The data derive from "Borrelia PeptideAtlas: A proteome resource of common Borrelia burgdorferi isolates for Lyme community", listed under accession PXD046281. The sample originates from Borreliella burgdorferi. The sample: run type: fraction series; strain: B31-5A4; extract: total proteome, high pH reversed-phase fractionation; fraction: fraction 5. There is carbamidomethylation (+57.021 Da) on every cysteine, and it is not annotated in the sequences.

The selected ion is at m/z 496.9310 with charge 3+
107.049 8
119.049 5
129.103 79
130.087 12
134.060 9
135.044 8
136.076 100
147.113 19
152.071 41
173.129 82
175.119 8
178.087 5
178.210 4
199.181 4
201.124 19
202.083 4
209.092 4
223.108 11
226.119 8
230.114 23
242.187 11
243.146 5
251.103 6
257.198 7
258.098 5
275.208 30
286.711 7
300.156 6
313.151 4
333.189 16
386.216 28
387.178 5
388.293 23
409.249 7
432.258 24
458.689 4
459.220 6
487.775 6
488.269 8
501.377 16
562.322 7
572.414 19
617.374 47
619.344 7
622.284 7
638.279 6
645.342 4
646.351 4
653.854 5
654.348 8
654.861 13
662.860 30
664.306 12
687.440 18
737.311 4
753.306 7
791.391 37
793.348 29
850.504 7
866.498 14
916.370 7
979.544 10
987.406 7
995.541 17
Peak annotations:
* 147.113 = y1
* 275.208 = y2
* 388.293 = y3
* 501.377 = y4
* 572.414 = y5
* 286.711 = y5²⁺
* 687.440 = y6
* 201.124 = b2
* 129.103 = y1-H2O
* 130.087 = y1-NH3
* 257.198 = y2-H2O
* 173.129 = a2
* 300.156 = internal N[Deamidated]AL
Best hit: LSN[Deamidated]EEVEN[Deamidated]ALIKK (0.98)
Chemical formula: C64H109N15O25
Calculated monoisotopic mass: 1487.7719 Da
Mass error: -0.5 ppm
Bond coverage: 7 of 12
Order not fixed by the main ion series: L1-S2, N3-E7